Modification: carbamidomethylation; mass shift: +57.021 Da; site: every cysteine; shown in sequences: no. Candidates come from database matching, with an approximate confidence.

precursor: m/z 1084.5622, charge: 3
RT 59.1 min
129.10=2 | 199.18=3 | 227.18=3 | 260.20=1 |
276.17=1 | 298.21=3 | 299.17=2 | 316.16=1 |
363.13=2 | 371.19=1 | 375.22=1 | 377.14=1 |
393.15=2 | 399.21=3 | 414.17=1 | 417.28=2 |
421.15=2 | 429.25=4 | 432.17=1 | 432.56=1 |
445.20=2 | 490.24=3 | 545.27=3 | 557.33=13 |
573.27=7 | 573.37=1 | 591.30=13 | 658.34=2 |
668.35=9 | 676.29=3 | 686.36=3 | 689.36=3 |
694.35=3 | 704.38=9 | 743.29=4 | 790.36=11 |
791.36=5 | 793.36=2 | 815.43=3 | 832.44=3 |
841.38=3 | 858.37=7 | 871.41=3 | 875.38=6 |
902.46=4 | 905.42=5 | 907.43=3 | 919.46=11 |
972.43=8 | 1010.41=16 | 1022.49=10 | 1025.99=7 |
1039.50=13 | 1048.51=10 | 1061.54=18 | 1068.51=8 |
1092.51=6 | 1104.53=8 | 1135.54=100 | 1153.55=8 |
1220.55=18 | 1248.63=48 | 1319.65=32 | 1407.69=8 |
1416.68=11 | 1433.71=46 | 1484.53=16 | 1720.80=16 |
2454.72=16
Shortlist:
* LIAFKPFSSAADSLEQINAISESQLTDDLK | 99%
Mods: none
Monoisotopic mass: 3250.6609 Da
Intensity explained: 54%
Neutral mass: 3250.665 Da
Labelled peaks: {"1135.54": "y10+", "1248.63": "y11+", "1433.71": "y13+", "1319.65": "y12+", "591.30": "y5+", "1416.68": "y13-NH3+", "919.46": "y8+", "1048.51": "y9+", "704.38": "y6+", "668.35": "b13++", "902.46": "y16++", "815.43": "y7-NH3+", "832.44": "y7+", "490.24": "y4+", "686.36": "y6-H2O+", "227.18": "b2+", "298.21": "b3+", "199.18": "a2+", "299.17": "INA internal", "129.10": "y1-H2O+", "573.37": "b5+", "276.17": "FK internal", "371.19": "LEQ internal", "260.20": "y2+", "375.22": "y3+"}

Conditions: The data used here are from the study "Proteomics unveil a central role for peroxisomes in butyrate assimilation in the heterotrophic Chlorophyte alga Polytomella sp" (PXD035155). Taxon: Polytomella sp. SAG 198.80. Conditions of this sample: strain: SAG 198.80; material: cells; medium: HBP medium with butyrate (1 gC/L); time: exponential growth phase. The digesting enzyme was trypsin. These spectra were measured on Q Exactive HF.